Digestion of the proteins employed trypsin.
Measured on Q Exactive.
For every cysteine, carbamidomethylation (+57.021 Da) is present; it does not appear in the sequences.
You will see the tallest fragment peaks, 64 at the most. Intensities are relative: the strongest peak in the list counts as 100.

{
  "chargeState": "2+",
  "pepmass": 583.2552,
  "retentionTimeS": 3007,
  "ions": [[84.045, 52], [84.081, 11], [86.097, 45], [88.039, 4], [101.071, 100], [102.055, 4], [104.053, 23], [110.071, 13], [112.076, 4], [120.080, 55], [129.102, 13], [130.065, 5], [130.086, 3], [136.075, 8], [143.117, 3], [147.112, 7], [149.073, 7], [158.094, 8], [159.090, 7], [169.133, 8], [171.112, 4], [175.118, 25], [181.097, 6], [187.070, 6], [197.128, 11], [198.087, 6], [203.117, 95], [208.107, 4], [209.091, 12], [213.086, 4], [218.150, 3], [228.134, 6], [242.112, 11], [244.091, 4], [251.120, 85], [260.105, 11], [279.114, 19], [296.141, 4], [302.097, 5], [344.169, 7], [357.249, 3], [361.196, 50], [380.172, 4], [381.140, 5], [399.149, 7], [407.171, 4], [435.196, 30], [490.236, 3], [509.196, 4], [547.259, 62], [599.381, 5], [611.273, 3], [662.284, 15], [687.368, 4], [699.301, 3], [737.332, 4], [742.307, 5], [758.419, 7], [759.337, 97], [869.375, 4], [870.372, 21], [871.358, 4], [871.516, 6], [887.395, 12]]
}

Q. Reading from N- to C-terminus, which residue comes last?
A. Arginine (R).

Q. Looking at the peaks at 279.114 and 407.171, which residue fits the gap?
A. The residue matching the gap of 128.057 is glutamine (Q), residue mass 128.059.

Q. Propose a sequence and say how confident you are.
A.
- FMQPDGEWR (confidence 0.99)

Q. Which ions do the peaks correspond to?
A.
ion	m/z
immonium E-18	84.045
immonium D	88.039
immonium Q	101.071
immonium E	102.055
immonium M	104.053
immonium F	120.080
y1-17	158.094
immonium W	159.090
y1	175.118
GE internal	187.070
PD internal	213.086
a2	251.120
MQ internal	260.105
b2	279.114
DGE internal	302.097
y2-17	344.169
y2	361.196
y6^2	380.172
PDGE internal	399.149
b3	407.171
y7-18^2	435.196
y3	490.236
y4	547.259
y5	662.284
y6-17	742.307
y6	759.337
y7-17	870.372
y7	887.395

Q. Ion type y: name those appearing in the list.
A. y1, y2, y3, y4, y5, y6 and y7.

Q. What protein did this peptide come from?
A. Uncharacterized protein (NITMOv2_0686, A0A0K2G937), residues 51 to 59.